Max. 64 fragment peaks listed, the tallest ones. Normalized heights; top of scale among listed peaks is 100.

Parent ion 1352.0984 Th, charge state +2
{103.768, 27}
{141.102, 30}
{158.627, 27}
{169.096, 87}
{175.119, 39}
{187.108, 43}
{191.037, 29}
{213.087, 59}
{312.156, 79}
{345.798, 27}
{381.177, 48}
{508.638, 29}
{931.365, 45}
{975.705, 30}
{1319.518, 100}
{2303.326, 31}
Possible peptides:
1. DVPAPDVFTNSQIMAWMMDEYSR (prob. 55%)
2. none of these (prob. 45%)
Peak labels: 175.119 -> y1+, 931.365 -> y7+, 1319.518 -> y10+, 312.156 -> b3+, 187.108 -> a2+, 141.102 -> internal PA-CO, 169.096 -> internal PA, 213.087 -> internal PD, 381.177 -> internal PAPD

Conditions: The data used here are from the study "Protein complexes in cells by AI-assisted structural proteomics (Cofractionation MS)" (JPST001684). The sample originates from Bacillus subtilis subsp. subtilis str. 168. Recorded for this sample: strain: 168. Digestion protease: trypsin. Acquired on Q Exactive.